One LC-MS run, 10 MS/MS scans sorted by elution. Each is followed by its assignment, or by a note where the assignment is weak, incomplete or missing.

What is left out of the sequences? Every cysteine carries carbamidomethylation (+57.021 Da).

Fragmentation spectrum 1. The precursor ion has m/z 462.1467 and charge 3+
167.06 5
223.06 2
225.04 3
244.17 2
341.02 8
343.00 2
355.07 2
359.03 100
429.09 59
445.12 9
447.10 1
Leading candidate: no confident match
Observed mass: 1383.418 Da

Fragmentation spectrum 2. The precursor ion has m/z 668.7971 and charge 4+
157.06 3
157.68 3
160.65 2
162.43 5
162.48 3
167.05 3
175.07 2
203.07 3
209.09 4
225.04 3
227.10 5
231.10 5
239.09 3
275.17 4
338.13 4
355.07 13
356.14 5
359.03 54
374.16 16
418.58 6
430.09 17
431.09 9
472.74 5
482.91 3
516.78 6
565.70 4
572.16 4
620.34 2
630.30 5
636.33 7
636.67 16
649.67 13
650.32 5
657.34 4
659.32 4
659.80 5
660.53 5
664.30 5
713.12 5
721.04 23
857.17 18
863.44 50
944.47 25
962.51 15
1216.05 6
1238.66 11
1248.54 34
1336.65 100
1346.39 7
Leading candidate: SDSSHRDDDDDNKLQPNTDLEAGK (about even, 60%)
Observed mass: 2671.159 Da
Interpreted peaks:
157.06 3 unknown
157.68 3 unknown
160.65 2 unknown
162.43 5 unknown
162.48 3 unknown
167.05 3 unknown
175.07 2 a2
203.07 3 b2
209.09 4 unknown
225.04 3 unknown
227.10 5 unknown
231.10 5 unknown
239.09 3 unknown
275.17 4 y3
338.13 4 unknown
355.07 13 unknown
356.14 5 unknown
359.03 54 unknown
374.16 16 unknown
418.58 6 unknown
430.09 17 unknown
431.09 9 unknown
472.74 5 unknown
482.91 3 unknown
516.78 6 unknown
565.70 4 b10²⁺
572.16 4 unknown
620.34 2 unknown
630.30 5 unknown
636.33 7 unknown
636.67 16 unknown
649.67 13 unknown
650.32 5 unknown
657.34 4 unknown
659.32 4 unknown
659.80 5 unknown
660.53 5 unknown
664.30 5 prec-H2O⁴⁺
713.12 5 unknown
721.04 23 unknown
857.17 18 unknown
863.44 50 unknown
944.47 25 y9
962.51 15 unknown
1216.05 6 unknown
1238.66 11 unknown
1248.54 34 unknown
1336.65 100 unknown
1346.39 7 unknown

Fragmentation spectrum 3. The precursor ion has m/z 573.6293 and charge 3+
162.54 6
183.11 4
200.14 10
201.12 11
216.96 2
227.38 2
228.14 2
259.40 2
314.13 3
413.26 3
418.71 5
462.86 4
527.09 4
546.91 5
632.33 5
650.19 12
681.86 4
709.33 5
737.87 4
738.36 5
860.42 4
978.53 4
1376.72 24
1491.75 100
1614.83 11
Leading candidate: no peptide assigned
Observed mass: 1717.866 Da

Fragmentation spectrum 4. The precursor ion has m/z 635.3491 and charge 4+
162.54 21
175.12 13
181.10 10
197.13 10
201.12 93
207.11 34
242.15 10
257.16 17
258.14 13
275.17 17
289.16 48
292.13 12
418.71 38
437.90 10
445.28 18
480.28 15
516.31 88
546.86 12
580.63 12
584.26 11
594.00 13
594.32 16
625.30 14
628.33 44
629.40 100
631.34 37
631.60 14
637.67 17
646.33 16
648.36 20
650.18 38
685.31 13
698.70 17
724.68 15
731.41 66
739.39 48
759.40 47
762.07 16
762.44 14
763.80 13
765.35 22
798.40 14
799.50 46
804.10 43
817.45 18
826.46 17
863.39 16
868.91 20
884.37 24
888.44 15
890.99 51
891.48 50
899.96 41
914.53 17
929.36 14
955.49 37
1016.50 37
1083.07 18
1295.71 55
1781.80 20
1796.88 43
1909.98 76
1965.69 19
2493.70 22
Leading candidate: none found
Observed mass: 2537.367 Da

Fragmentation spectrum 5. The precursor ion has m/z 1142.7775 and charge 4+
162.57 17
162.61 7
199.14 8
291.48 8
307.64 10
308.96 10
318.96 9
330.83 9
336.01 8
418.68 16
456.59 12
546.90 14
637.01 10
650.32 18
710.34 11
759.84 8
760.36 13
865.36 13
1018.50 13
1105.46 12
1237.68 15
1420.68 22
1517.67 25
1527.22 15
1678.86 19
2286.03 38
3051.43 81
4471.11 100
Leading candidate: none found
Observed mass: 4567.081 Da

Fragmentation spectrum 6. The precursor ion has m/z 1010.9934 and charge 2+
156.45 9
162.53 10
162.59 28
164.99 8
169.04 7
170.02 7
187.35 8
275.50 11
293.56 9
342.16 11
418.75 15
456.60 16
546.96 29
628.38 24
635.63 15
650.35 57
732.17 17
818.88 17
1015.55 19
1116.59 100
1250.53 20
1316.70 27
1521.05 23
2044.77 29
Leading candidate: DCNPFASLTATSQPITAAR (about even, 60%)
Observed mass: 2019.972 Da
Interpreted peaks:
156.45 9 unknown
162.53 10 unknown
162.59 28 unknown
164.99 8 unknown
169.04 7 unknown
170.02 7 unknown
187.35 8 unknown
275.50 11 unknown
293.56 9 unknown
342.16 11 unknown
418.75 15 unknown
456.60 16 unknown
546.96 29 unknown
628.38 24 y6
635.63 15 unknown
650.35 57 y13-NH3²⁺
732.17 17 unknown
818.88 17 unknown
1015.55 19 y10
1116.59 100 y11
1250.53 20 unknown
1316.70 27 y13
1521.05 23 unknown
2044.77 29 unknown

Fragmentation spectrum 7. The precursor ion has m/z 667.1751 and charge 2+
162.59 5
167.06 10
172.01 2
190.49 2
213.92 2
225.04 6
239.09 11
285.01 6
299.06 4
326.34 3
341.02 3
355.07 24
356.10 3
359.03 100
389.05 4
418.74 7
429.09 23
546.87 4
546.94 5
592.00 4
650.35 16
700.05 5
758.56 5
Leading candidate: none found
Observed mass: 1332.336 Da

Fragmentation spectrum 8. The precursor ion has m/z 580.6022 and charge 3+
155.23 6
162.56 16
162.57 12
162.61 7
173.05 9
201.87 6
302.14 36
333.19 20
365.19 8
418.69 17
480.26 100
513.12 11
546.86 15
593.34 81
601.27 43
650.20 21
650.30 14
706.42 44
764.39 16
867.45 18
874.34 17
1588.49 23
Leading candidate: not identified
Observed mass: 1738.785 Da

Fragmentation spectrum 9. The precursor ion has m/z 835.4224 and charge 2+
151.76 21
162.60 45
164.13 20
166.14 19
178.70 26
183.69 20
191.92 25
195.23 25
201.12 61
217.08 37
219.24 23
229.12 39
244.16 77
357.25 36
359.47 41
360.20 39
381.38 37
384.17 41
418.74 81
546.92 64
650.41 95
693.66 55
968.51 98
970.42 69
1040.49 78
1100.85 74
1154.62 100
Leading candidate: DISEASVFDSYVLPK (more likely than not, 80%)
Observed mass: 1668.830 Da
Interpreted peaks:
151.76 21 unknown
162.60 45 unknown
164.13 20 unknown
166.14 19 unknown
178.70 26 unknown
183.69 20 unknown
191.92 25 unknown
195.23 25 unknown
201.12 61 a2
217.08 37 unknown
219.24 23 unknown
229.12 39 b2
244.16 77 y2
357.25 36 y3
359.47 41 unknown
360.20 39 unknown
381.38 37 unknown
384.17 41 unknown
418.74 81 unknown
546.92 64 unknown
650.41 95 unknown
693.66 55 unknown
968.51 98 y8
970.42 69 unknown
1040.49 78 unknown
1100.85 74 unknown
1154.62 100 y10

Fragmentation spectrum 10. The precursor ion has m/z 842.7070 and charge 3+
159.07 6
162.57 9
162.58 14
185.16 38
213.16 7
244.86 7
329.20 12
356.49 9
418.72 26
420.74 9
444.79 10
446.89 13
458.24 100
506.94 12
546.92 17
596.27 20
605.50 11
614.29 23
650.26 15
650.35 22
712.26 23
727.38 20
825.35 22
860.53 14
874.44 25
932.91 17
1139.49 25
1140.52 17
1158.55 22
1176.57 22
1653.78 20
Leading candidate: IVDGDFEAYEISGGTFISS[Phospho]PGER (more likely than not, 80%); alternatively IVDGDFEAYEISGGTFIS[Phospho]SPGER (less likely, 10%)
Observed mass: 2525.099 Da
Interpreted peaks for the leading candidate:
159.07 6 internal GT
162.57 9 unknown
162.58 14 unknown
185.16 38 a2
213.16 7 b2
244.86 7 unknown
329.20 12 unknown
356.49 9 unknown
418.72 26 unknown
420.74 9 unknown
444.79 10 unknown
446.89 13 unknown
458.24 100 y4
506.94 12 unknown
546.92 17 unknown
596.27 20 unknown
605.50 11 unknown
614.29 23 y6-H3PO4
650.26 15 unknown
650.35 22 unknown
712.26 23 y6
727.38 20 y7-H3PO4
825.35 22 y7
860.53 14 unknown
874.44 25 y8-H3PO4
932.91 17 unknown
1139.49 25 b10
1140.52 17 unknown
1158.55 22 unknown
1176.57 22 y12-H3PO4
1653.78 20 unknown

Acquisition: Source organism: Carassius carassius. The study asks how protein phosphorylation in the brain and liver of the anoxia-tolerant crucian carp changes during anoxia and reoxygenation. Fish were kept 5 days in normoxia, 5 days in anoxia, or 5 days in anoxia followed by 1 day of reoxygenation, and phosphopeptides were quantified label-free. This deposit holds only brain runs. Conditions of this sample: material: brain; extract: phosphopeptides (TiO2 enrichment). Protein cleavage by trypsin. MS used: Q Exactive.